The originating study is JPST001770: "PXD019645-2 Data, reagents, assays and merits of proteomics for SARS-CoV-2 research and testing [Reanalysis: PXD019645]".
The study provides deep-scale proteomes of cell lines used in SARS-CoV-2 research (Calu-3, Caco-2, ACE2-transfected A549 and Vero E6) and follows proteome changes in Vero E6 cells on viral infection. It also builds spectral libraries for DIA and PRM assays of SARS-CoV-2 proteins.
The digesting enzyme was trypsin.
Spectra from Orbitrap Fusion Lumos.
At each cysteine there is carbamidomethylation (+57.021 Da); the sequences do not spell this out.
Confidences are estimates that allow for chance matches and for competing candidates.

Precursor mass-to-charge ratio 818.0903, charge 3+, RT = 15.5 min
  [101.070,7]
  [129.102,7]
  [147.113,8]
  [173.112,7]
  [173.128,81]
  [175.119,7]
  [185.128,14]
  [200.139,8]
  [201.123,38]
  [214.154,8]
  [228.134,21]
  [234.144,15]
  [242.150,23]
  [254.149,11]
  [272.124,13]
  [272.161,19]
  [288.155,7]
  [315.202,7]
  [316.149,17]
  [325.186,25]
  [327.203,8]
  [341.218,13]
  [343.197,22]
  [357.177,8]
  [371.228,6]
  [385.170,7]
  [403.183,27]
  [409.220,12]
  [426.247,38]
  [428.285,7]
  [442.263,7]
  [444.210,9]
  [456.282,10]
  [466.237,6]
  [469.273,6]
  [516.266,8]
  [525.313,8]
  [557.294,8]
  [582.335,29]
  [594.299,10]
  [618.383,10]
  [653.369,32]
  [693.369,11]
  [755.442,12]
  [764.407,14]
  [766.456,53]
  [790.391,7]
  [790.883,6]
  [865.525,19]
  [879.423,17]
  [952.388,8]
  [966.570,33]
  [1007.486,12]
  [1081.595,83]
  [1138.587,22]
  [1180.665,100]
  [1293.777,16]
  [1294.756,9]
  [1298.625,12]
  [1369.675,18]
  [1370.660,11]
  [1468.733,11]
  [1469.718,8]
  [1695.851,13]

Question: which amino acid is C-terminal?
The residue is lysine (K).

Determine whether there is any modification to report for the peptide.
Nope.

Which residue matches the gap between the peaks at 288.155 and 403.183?
The difference is 115.028, which corresponds to aspartate (D), residue mass 115.027.

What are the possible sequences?
1. SLSDIQIVQVACGYYHSLALSK (confidence 99%)

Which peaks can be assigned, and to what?
a2 173.128, b2 201.123, b4 403.183, y10 1138.587, internal-LSD 316.149, y2 234.144, y15 1695.851, internal-QIV 341.218, y11 1298.625, y7 755.442, internal-HSLA 409.220, y13 1468.733, y6 618.383, internal-SDIQ 444.210, internal-DIQ 357.177, b5 516.266, internal-VQV 327.203, y1 147.113, y14-NH3++ 790.391, b3 288.155, b4-H2O 385.170, imm. Q 101.070, y1-H2O 129.102
Probably co-isolated: LASAIVDTVLAGVPGPR (2+), giving y1 175.119, b2 185.128, b3 272.161, b4 343.197, y4 426.247, b5 456.282, y5 525.313, y6 582.335, y7 653.369, y8 766.456, y9 865.525, y10 966.570, y11 1081.595, y12 1180.665